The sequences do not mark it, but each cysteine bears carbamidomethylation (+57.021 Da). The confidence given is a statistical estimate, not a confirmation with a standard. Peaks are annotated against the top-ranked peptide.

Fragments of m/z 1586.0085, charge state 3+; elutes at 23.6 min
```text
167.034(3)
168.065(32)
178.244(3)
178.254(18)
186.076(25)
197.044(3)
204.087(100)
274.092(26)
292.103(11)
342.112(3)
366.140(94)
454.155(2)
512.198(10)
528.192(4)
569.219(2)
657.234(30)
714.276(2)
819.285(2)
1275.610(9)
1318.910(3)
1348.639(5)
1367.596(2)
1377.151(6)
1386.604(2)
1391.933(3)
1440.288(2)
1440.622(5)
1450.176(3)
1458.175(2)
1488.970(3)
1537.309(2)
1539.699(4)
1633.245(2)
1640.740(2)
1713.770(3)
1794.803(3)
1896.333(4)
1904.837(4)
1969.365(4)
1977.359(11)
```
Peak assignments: no assignments
Leading candidate: no reliable match

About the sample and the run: Sample organism: Homo sapiens. Recorded for this sample: material: blood plasma IgG; clinical group: healthy control. Protease: trypsin. The mass spectrometer used was Orbitrap Fusion Lumos, with HCD as the fragmentation method.